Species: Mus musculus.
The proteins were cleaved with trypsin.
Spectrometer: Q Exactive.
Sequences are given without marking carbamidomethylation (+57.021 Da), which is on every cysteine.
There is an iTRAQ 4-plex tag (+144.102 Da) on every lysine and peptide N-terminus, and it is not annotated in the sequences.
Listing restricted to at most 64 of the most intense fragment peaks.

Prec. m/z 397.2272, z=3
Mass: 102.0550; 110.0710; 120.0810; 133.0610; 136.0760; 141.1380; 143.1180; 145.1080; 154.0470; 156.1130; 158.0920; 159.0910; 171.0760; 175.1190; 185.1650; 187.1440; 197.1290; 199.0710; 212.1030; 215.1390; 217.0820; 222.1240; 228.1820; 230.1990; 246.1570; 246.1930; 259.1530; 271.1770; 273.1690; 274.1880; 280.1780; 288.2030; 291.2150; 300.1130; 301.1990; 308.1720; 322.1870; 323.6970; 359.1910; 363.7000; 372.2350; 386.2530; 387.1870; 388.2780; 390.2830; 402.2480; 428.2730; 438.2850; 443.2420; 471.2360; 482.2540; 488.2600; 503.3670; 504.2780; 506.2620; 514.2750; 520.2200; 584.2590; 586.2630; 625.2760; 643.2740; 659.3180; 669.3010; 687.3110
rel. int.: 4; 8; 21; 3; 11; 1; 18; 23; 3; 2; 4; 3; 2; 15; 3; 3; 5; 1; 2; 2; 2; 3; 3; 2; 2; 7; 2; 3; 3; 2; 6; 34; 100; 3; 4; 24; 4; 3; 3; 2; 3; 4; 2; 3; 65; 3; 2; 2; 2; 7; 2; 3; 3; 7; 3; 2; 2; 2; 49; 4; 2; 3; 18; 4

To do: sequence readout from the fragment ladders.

A precursor at m/z 397.2272 with charge 3+ means a neutral mass of 1188.660 Da.

y series, C-terminal end first, starting from the mass of water plus a proton (19.018):
y1 291.2150: +272.1972 = K(+144.10)
y2 390.2830: +99.0680 = V
y3 503.3670: +113.0840 = L/I
Spacing between the final y ion and MH+: 686.30 = a gap, left open

Starting from a proton (1.007), the b series reads from the N-terminus:
b1 308.1720: +307.1647 = Y with the terminal +144.10
b2 471.2360: +163.0640 = Y
b3 586.2630: +115.0270 = D
b4 687.3110: +101.0480 = T
From the end of the b ladder to the whole peptide (MH+, less water): 484.35 = a gap, left open

This spectrum was matched to YYDTLVK, which has a computed mass of 1188.663 Da. Telling L from I takes more than these masses.

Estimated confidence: 0.98
Marked peaks: 291.22 -> y1; 390.28 -> y2; 586.26 -> b3; 308.17 -> b1; 145.11 -> cleaved tag; 669.30 -> b4-H2O; 136.08 -> imm. Y; 471.24 -> b2; 280.18 -> a1; 197.13 -> internal-TL-H2O; 687.31 -> b4; 503.37 -> y3; 187.14 -> internal-TL-CO; 659.32 -> a4; 215.14 -> internal-TL; 274.19 -> y1-NH3; 217.08 -> internal-DT; 443.24 -> a2; 199.07 -> internal-DT-H2O